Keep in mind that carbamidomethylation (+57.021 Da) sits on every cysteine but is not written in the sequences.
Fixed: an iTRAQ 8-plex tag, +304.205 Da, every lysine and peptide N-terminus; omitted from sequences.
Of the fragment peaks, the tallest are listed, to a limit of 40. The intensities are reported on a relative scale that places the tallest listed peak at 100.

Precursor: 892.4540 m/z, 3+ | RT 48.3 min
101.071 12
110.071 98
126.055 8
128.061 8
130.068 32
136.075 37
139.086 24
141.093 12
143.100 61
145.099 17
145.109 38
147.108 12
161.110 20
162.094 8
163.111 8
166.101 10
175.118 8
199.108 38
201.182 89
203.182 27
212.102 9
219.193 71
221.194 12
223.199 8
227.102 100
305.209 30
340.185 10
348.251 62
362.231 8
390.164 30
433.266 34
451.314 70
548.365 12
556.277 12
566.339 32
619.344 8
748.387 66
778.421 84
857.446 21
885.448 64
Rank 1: GAWEHPEIANPEYVPDDK (confidence 0.99)
Mods: only the fixed ones
Chemical formula: C107[13C]14H179N29[15N]2O37
Explained intensity: 46%
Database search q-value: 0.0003
Protein: Calreticulin (Calr, P29413)
Residues: 287-304
Species: Drosophila melanogaster
Identified fragments:
Imm-H 110.071
Imm-Y 136.075
tag ion 305.209
internal PEI 340.185
b(1) 362.231
internal PEY 390.164
b(2) 433.266
y(1) 451.314
b(7)(2+) 556.277
y(2) 566.339
b(3) 619.344
b(4) 748.387
y(4) 778.421
a(5) 857.446
b(5) 885.448

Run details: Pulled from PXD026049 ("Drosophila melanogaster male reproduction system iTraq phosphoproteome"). This one is from Drosophila melanogaster. Sample conditions: material: male reproductive system (testis, accessory gland, ejaculatory duct, ejaculatory bulb); extract: TiO2 phosphopeptide enrichment; mixed conditions: Wolbachia wMel-infected and uninfected males, 3 replicates each. Digest: trypsin. MS/MS on Q Exactive HF, fragmentation by HCD.